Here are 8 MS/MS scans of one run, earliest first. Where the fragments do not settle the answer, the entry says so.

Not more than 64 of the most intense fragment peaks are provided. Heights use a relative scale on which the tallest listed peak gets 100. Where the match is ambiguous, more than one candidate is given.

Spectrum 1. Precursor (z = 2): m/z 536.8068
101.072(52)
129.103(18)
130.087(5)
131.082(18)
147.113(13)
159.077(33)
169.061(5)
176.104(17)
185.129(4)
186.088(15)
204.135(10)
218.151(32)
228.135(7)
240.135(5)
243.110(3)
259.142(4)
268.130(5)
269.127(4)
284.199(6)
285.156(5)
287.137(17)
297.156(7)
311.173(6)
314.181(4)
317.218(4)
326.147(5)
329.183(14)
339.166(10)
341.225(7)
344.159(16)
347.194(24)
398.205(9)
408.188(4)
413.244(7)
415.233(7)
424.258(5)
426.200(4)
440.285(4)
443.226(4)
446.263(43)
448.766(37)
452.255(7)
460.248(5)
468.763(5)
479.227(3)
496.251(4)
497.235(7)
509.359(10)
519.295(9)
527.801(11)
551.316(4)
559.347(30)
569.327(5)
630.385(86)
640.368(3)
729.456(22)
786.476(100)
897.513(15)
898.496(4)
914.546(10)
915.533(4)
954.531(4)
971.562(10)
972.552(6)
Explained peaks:
m/z 147.11: y1 +K
m/z 218.15: y2 +A
m/z 347.19: y3 +E
m/z 446.26: y4 +V
m/z 559.35: y5 +I
m/z 630.39: y6 +A
m/z 729.46: y7 +V
m/z 786.48: y8 +G
m/z 971.56: y10 +GQ
m/z 159.08: b2 +TG
m/z 287.14: b3 +Q
m/z 344.16: b4 +G
m/z 443.23: b5 +V
m/z 129.10: y1-18
m/z 130.09: y1-17
m/z 329.18: y3-18
m/z 897.51: y9-17
m/z 448.77: y9-18^2
m/z 954.53: y10-17
m/z 269.13: b3-18
m/z 326.15: b4-18
m/z 426.20: b5-17
m/z 496.25: b6-18
m/z 497.24: b6-17
m/z 131.08: a2
m/z 259.14: a3
m/z 415.23: a5
m/z 527.80: p-18^2
m/z 185.13: internal AI
m/z 186.09: internal GQ
m/z 228.14: internal GVA
m/z 243.11: internal GQG
m/z 284.20: internal VAI
m/z 285.16: internal QGV
m/z 413.24: internal AIVE
m/z 101.07: immonium Q
Best candidate: TGQGVAIVEAK
Certainty: 99%
Error: +6.2 ppm; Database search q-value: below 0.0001

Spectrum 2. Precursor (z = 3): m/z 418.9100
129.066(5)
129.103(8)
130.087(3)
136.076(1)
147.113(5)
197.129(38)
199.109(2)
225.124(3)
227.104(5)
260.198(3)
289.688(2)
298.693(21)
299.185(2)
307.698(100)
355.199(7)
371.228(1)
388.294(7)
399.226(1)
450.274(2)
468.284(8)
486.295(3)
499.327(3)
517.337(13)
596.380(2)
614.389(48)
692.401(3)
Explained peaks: nothing assigned
Best candidate: IDEEGVVKPLR
Certainty: 60%

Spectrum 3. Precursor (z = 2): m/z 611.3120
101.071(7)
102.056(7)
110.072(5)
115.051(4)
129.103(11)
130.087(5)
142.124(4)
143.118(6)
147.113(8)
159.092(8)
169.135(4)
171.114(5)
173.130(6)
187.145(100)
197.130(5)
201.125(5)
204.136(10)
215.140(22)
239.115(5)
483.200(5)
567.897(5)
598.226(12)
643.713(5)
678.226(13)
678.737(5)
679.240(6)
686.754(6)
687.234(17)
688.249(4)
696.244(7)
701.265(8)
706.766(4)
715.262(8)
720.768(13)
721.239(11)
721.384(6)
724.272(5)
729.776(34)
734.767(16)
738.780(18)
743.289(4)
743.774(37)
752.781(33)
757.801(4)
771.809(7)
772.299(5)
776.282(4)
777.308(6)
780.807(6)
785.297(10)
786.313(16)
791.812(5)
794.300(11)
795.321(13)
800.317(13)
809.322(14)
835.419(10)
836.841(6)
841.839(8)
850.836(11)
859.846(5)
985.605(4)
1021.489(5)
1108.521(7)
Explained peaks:
m/z 147.11: y1 +K
m/z 721.38: y7
m/z 835.42: y8 +N
m/z 1021.49: y9 +W
m/z 1108.52: y10 +S
m/z 201.13: b2 +IS
m/z 129.10: y1-18
m/z 130.09: y1-17
m/z 173.13: a2
m/z 159.09: immonium W
Best candidate: ISWNGTDISTK
Certainty: 90%
Error: +4.7 ppm; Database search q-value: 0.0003

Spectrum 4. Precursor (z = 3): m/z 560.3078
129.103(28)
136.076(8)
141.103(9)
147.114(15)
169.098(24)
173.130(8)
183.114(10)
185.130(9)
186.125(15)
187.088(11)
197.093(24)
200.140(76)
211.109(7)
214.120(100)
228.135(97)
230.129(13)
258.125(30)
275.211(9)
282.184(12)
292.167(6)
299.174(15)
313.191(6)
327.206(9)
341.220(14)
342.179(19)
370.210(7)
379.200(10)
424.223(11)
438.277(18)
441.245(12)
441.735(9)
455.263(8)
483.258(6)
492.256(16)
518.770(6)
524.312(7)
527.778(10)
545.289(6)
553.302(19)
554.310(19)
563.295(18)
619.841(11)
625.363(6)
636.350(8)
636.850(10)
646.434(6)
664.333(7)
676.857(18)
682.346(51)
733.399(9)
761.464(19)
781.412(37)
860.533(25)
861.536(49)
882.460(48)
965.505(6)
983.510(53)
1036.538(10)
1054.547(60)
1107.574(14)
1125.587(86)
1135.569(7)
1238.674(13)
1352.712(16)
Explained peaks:
m/z 147.11: y1 +K
m/z 275.21: y2 +K
m/z 438.28: y3 +Y
m/z 553.30: y4 +D
m/z 682.35: y5 +E
m/z 781.41: y6 +V
m/z 882.46: y7 +T
m/z 441.74: y7^2
m/z 983.51: y8 +T
m/z 492.26: y8^2
m/z 1054.55: y9 +A
m/z 527.78: y9^2
m/z 1125.59: y10 +A
m/z 563.30: y10^2
m/z 1238.67: y11 +I
m/z 619.84: y11^2
m/z 1352.71: y12 +N
m/z 676.86: y12^2
m/z 733.40: y13^2 +I
m/z 214.12: b2 +VN
m/z 327.21: b3 +I
m/z 441.25: b4 +N
m/z 625.36: b6 +IA
m/z 129.10: y1-18
m/z 664.33: y5-18
m/z 965.51: y8-18
m/z 483.26: y8-18^2
m/z 1036.54: y9-18
m/z 518.77: y9-18^2
m/z 1107.57: y10-18
m/z 197.09: b2-17
m/z 424.22: b4-17
m/z 186.13: a2
m/z 554.31: p-18^3
m/z 185.13: internal IA
m/z 200.14: internal NI-28
m/z 228.14: internal NI
m/z 292.17: internal YK
m/z 299.17: internal NIA
m/z 341.22: internal INI
m/z 342.18: internal NIN
m/z 370.21: internal NIAA
m/z 455.26: internal NINI
m/z 136.08: immonium Y
Best candidate: VNINIAATTVEDYKK
Certainty: 99%
Error: +4.7 ppm; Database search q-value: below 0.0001

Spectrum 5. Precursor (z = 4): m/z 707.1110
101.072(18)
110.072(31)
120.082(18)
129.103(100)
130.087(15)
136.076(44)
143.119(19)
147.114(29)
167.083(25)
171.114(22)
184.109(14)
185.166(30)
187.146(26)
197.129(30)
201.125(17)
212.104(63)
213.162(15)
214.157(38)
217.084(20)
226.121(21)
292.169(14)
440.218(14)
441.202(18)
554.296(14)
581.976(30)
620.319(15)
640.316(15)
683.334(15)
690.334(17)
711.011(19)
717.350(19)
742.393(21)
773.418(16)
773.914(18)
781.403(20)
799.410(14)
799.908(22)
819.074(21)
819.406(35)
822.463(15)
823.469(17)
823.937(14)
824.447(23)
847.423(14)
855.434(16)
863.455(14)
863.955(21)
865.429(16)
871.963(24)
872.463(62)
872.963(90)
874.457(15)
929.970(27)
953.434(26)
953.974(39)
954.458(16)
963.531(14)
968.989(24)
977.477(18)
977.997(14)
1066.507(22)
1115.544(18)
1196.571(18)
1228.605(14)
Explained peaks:
m/z 147.11: y1 +K
m/z 977.48: y17^2
m/z 1115.54: y19^2 +YI
m/z 819.07: y21^3 +PQ
m/z 171.11: b2 +LG
m/z 954.46: b18^2
m/z 129.10: y1-18
m/z 130.09: y1-17
m/z 847.42: y15-17^2
m/z 742.39: b7-17
m/z 143.12: a2
m/z 101.07: immonium Q
m/z 110.07: immonium H
m/z 136.08: immonium Y
m/z 819.41: y21^3 13C
Best candidate: LGVTPQYIQDTAHSHSATLNQMWVK
Certainty: 90%
Error: +6.5 ppm; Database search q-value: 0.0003

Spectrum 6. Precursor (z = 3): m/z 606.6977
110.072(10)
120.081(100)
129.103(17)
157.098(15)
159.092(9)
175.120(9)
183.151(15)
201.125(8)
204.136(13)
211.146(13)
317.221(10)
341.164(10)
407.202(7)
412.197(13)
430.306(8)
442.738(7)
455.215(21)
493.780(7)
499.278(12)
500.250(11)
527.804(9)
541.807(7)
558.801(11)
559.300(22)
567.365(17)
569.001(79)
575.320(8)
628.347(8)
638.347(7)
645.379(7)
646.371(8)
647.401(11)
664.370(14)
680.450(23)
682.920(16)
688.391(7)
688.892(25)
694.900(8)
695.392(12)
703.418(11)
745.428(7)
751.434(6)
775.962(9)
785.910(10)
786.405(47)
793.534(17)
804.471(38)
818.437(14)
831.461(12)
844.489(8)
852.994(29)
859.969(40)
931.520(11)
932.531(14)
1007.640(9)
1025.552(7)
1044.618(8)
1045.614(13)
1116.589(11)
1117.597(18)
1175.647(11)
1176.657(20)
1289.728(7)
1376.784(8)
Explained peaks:
m/z 204.14: y2 +GK
m/z 317.22: y3 +L
m/z 430.31: y4 +L
m/z 567.37: y5 +H
m/z 680.45: y6 +L
m/z 793.53: y7 +I
m/z 1007.64: y9 +DV
m/z 647.40: y12^2 +TGK
m/z 682.92: y13^2 +A
m/z 775.96: y14^2 +W
m/z 804.47: y15^2 +G
m/z 852.99: y16^2 +P
m/z 569.00: y16^3
m/z 211.15: b2 +LP
m/z 1025.55: b10
m/z 694.90: b13^2 +ILH
m/z 751.43: b14^2 +L
m/z 129.10: y1-18
m/z 844.49: y16-17^2
m/z 183.15: a2
m/z 341.16: internal PGW
m/z 110.07: immonium H
m/z 159.09: immonium W
Best candidate: LPGWATGKDVILHLLGK
Certainty: 99%
Error: +8.2 ppm; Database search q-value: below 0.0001
Apparently also in the isolation window: VGGDISIMLLDKASLER, 3+, precursor 606.34. Ions: b2 157.10, y1 175.12, y5 575.32, y6 703.42, y9 1044.62, y10 1175.65

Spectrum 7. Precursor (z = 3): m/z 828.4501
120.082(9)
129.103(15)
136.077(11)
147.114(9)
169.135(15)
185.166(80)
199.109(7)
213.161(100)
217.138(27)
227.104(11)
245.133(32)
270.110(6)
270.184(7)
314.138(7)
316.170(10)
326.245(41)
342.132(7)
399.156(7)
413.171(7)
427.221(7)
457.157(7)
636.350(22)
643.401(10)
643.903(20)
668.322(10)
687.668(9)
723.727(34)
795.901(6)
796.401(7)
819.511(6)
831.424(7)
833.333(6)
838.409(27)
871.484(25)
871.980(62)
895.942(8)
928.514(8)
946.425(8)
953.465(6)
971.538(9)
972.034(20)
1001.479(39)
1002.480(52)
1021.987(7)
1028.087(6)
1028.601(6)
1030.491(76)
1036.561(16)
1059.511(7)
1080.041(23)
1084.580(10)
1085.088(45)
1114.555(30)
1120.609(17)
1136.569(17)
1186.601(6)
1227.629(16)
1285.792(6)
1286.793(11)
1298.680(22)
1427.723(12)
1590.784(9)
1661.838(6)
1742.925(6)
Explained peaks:
m/z 147.11: y1 +K
m/z 819.51: y7
m/z 1285.79: y11
m/z 643.40: y11^2
m/z 871.48: y15^2
m/z 971.54: y17^2 +SL
m/z 1084.58: y19^2 +PE
m/z 245.13: b2 +LM
m/z 316.17: b3 +A
m/z 129.10: y1-18
m/z 217.14: a2
m/z 120.08: immonium F
m/z 972.03: y17^2 13C
Best candidate: LMAPESLPDEDPQKIVIEAFIK
Certainty: 90%
Error: +10.3 ppm; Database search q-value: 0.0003
Apparently also in the isolation window: IVLVGPDEAYEALLYSDERFGK, 3+, precursor 828.76. Ions: b2 213.16, b3 326.25, y5 636.35, y7 838.41, y8 1001.48, y9 1114.56, b11 1186.60, y11 1298.68, y12 1427.72, y13 1590.78

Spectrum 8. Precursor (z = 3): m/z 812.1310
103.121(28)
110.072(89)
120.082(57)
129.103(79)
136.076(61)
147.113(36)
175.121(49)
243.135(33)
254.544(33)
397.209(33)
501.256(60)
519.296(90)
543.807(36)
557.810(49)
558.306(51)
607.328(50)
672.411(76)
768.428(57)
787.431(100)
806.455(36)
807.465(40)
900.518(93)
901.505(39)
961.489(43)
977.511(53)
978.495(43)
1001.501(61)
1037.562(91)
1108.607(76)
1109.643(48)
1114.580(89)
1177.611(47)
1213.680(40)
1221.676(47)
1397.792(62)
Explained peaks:
m/z 175.12: y1 +R
m/z 672.41: y6
m/z 787.43: y7 +D
m/z 900.52: y8 +L
m/z 1037.56: y9 +H
m/z 519.30: y9^2
m/z 1108.61: y10 +A
m/z 1221.68: y11 +L
m/z 243.14: b2 +LE
m/z 1001.50: b9
m/z 501.26: b9^2
m/z 1114.58: b10 +L
m/z 1213.68: b11 +V
m/z 607.33: b11^2
m/z 1397.79: b13 +LA
m/z 806.46: p-17^3
m/z 110.07: immonium H
m/z 120.08: immonium F
Best candidate: LETGRFEPALVLAHLDALALER
Certainty: 90%
Error: +13.6 ppm; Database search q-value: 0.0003

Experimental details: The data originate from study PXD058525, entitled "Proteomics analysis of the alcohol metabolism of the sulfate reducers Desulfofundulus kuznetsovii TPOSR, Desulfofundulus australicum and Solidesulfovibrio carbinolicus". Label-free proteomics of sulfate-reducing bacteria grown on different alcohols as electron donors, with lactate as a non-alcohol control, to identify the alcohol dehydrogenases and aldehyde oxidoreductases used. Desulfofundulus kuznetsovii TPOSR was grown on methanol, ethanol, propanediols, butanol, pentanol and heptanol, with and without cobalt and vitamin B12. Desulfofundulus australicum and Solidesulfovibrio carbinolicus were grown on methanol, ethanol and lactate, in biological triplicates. Mid-exponential cells pelleted, sonicated, reduced (DTT), urea-denatured, acrylamide-alkylated, protein aggregation capture on magnetic beads, on-bead trypsin digestion, C8 cleanup; label-free nLC-MS/MS on Orbitrap Exploris 480. Sample details: material: cells; genotype: wild type; treatment: electron donor: methanol; dose: 20 mM; medium: sulfate basal medium with cobalt and vitamin B12; time: mid-exponential phase. Cleavage enzyme: trypsin. Fragmentation was carried out by HCD, with Orbitrap Exploris 480 as the instrument.